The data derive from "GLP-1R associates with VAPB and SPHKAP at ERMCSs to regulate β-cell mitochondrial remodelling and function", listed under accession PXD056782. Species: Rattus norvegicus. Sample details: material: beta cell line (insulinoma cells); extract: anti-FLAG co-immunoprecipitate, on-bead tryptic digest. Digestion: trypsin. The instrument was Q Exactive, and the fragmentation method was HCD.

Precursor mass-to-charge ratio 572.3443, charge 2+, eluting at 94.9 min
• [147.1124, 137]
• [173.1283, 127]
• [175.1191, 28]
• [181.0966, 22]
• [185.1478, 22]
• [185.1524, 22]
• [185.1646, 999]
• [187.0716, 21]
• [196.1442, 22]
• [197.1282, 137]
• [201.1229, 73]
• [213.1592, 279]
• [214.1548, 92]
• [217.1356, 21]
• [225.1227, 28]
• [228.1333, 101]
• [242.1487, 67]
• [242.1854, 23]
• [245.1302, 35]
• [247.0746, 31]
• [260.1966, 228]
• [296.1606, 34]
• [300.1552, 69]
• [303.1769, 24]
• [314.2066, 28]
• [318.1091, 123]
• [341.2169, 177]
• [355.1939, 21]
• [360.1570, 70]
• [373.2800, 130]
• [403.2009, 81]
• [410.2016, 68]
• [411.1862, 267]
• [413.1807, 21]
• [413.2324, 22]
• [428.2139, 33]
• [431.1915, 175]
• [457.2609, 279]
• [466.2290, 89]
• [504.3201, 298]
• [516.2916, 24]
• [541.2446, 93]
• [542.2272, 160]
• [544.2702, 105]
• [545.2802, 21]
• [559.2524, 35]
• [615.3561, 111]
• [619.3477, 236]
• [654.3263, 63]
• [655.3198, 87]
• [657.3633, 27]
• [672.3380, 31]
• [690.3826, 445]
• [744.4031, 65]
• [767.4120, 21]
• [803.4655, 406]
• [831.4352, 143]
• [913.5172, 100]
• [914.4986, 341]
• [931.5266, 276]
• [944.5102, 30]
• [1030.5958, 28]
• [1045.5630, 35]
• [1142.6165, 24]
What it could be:
- LVQLADMLLK [0.99]
PTMs: none; Chemical formula: C52H94N12O14S; Calculated monoisotopic mass: 1142.6733 Da; Bonds covered: 9 of 9; Protein: Myb-binding protein 1A (Mybbp1a, O35821); Taxon: Rattus norvegicus; Precursor neutral mass: 1142.674 Da; Order not fixed by the main ion series: none
Fragment assignments: 147.1124: y1, 260.1966: y2, 373.2800: y3, 504.3201: y4, 619.3477: y5, 690.3826: y6, 803.4655: y7, 931.5266: y8, 1030.5958: y9, 213.1592: b2, 341.2169: b3, 242.1854: y2-H2O, 913.5172: y8-H2O, 914.4986: y8-NH3, 457.2609: y8-H2O(2+), 185.1646: a2, 187.0716: internal AD, 214.1548: internal QL-CO, 217.1356: internal ML-CO, 228.1333: internal VQ, 242.1487: internal QL, 245.1302: internal ML, 247.0746: internal DM, 300.1552: internal LAD, 318.1091: internal ADM, 360.1570: internal DML, 428.2139: internal QLAD, 431.1915: internal LADM